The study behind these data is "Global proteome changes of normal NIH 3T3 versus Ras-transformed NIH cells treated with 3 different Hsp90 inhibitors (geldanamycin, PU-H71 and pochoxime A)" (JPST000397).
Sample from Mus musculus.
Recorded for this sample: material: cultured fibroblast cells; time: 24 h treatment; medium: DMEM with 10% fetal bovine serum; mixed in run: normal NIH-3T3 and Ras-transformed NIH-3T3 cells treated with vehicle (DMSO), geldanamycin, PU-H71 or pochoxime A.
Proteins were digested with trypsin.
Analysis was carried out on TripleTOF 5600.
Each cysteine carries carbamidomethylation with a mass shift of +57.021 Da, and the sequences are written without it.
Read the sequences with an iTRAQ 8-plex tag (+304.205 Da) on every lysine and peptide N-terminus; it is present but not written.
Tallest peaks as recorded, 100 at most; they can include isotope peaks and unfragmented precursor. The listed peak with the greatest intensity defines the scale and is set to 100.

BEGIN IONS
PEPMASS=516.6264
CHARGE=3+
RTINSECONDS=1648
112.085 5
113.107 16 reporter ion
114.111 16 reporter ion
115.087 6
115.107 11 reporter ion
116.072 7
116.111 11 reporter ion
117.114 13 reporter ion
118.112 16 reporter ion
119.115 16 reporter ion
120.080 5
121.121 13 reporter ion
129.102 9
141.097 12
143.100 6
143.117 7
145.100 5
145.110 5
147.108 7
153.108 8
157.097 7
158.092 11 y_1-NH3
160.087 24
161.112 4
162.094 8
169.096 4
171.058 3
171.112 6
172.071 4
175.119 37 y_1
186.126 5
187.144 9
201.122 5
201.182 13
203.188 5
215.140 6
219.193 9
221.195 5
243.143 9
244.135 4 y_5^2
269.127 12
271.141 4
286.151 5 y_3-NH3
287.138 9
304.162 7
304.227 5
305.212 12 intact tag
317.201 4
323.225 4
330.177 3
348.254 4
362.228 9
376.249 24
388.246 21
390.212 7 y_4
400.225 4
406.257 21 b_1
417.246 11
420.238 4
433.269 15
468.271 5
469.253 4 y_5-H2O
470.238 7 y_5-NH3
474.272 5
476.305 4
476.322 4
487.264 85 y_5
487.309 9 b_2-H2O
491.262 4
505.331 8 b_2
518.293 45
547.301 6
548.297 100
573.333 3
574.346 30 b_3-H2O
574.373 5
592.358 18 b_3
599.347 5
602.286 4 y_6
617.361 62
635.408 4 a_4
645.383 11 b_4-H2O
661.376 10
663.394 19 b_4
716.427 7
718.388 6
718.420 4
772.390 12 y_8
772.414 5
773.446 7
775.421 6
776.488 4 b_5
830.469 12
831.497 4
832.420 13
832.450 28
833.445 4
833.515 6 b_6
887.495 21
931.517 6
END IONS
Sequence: TVSALGLDPSGAR
Confidence in the match: very strong, 99%
Modified residues: only the fixed ones
Monoisotopic mass: 1546.8622 Da
Error: -3.1 ppm
Protein match: WD repeat-containing protein 70 (Wdr70, Q3TWF6)
Protein positions: 187-199
Species: Mus musculus
Precursor neutral mass: 1546.857 Da
Residues the ladder does not order: S10-A12